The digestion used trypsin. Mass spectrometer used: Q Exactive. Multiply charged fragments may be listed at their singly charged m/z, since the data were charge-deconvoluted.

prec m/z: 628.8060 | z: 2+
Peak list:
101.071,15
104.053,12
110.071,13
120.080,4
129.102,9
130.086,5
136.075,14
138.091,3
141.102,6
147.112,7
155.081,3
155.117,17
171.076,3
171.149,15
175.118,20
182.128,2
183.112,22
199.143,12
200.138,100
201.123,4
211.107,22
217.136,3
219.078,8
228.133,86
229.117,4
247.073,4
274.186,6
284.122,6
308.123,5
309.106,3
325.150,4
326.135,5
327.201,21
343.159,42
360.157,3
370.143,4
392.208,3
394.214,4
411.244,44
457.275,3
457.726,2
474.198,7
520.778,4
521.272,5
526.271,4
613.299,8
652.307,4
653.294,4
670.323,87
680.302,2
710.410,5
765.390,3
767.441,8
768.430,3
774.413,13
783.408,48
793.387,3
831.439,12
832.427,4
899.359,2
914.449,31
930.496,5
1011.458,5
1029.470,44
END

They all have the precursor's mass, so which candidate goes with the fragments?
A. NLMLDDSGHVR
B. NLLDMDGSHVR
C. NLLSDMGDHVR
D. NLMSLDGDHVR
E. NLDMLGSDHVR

Answer: E
How many b and y ions does each candidate match? 6 for A, 6 for B, 6 for C, 6 for D and 14 for E.

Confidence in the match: almost certain, 99%
Interpreted peaks:
m/z 200.138: a2
m/z 670.323: y6
m/z 228.133: b2
m/z 783.408: y7
m/z 1029.470: y9
m/z 411.244: y3
m/z 343.159: b3
m/z 914.449: y8
m/z 211.107: b2-NH3
m/z 175.118: y1
m/z 110.071: imm. H
m/z 104.053: imm. M
m/z 613.299: y5
m/z 219.078: int(DM-CO)
m/z 474.198: b4
m/z 274.186: y2
m/z 326.135: b3-NH3
m/z 1011.458: y9-H2O
m/z 653.294: y6-NH3
m/z 652.307: y6-H2O
m/z 247.073: int(DM)
m/z 229.117: int(LD)
m/z 394.214: y3-NH3
m/z 201.123: int(LD-CO)
m/z 325.150: b3-H2O
m/z 526.271: y4
m/z 360.157: int(LDM)
m/z 765.390: y7-H2O
m/z 392.208: y7++
m/z 457.726: y8++